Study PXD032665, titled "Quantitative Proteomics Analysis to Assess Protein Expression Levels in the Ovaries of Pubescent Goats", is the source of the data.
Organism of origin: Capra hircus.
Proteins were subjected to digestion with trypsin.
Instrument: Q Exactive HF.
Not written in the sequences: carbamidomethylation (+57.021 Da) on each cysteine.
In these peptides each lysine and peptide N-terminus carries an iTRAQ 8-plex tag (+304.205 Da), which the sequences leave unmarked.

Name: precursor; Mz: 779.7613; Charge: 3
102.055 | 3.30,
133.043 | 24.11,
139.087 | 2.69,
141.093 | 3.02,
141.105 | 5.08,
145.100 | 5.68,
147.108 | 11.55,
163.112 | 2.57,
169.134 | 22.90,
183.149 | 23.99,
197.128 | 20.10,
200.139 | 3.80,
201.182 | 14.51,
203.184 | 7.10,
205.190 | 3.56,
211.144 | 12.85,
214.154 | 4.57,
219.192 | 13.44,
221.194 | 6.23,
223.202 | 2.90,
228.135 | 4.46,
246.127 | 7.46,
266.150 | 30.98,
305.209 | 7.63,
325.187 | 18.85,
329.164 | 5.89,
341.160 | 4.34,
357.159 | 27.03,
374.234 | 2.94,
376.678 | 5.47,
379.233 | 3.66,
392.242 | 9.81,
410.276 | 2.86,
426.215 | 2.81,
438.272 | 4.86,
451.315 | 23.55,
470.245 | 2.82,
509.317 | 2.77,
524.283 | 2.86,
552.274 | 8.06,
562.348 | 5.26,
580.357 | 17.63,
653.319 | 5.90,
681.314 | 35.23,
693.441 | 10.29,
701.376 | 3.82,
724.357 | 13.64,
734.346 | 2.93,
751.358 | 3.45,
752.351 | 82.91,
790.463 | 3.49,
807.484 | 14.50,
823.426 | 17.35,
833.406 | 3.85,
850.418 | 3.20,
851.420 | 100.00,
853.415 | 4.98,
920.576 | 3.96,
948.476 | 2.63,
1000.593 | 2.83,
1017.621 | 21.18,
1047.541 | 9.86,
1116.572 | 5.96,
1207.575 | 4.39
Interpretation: SCEAVPVCLPLNLEK
Est. probability: 0.99
Runners-up: none close
Modified residues: only the fixed ones
Calculated monoisotopic mass: 2336.2693 Da
Share of listed intensity explained: 77%
Bonds covered: 14 of 14
Stretches of unproven order: none
Interpreted peaks: 102.06 is imm E | 133.04 is imm C(cam) | 169.13 is int. VP-CO | 183.15 is int. LP-CO | 197.13 is int. VP | 200.14 is int. LN-CO | 211.14 is int. LP | 228.14 is int. LN | 305.21 is whole tag | 325.19 is int. PLN | 357.16 is int. PVC | 392.24 is b1 | 438.27 is int. LPLN | 451.32 is y1 | 509.32 is y6++ | 524.28 is a2 | 552.27 is b2 | 562.35 is y2-H2O | 580.36 is y2 | 653.32 is a3 | 681.31 is b3 | 693.44 is y3 | 724.36 is a4 | 734.35 is b4-H2O | 752.35 is b4 | 790.46 is y4-NH3 | 807.48 is y4 | 823.43 is a5 | 833.41 is b5-H2O | 851.42 is b5 | 920.58 is y5 | 948.48 is b6 | 1000.59 is y6-NH3 | 1017.62 is y6 | 1047.54 is b7 | 1207.58 is b8